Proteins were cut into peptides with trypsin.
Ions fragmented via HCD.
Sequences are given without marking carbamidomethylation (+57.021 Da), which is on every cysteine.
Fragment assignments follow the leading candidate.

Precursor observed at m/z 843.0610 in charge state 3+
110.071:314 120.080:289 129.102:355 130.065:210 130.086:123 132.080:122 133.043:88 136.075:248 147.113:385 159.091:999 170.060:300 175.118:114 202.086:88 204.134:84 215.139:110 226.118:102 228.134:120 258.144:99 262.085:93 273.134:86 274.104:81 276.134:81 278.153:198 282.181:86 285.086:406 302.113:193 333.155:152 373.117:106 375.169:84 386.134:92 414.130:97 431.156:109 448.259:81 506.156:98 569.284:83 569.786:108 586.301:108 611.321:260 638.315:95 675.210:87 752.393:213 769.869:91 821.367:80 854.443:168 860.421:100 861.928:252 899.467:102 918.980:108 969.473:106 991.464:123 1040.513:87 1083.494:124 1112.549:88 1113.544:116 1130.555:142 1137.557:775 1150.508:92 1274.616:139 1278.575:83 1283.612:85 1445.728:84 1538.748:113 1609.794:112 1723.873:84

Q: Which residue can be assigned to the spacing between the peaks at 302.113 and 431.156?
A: gap=129.043; residue=glutamate (E); residue mass=129.043

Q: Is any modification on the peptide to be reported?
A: Yes, it is modified: oxidation on M4.

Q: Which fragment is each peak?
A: 110.071 imm. H, 129.102 y1-H2O, 130.086 y1-NH3, 136.075 imm. Y, 147.113 y1, 159.091 imm. W, 228.134 NI internal, 262.085 M[Oxidation]N internal, 278.153 y2, 302.113 b2, 375.169 M[Oxidation]NI internal, 431.156 b3, 448.259 y4, 506.156 DEM[Oxidation]N internal, 569.284 y10²⁺, 569.786 y10²⁺ isotope, 611.321 y5, 675.210 b5-NH3, 769.869 y13²⁺, 854.443 y7, 861.928 y15²⁺, 969.473 y8, 1040.513 y9, 1137.557 y10, 1274.616 y11

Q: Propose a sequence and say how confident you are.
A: WDEM[Oxidation]NILATYHPADKDYGLMK
Estimated confidence: 0.99

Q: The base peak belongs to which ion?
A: At m/z 159.091 the ion is imm. W, which denotes the immonium ion of tryptophan.

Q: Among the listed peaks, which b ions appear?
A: b2 and b3.

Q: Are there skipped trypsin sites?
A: 1, located after K15.

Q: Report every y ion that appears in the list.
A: y1, y2, y4, y5, y7, y8, y9, y10, y11, y13 and y15.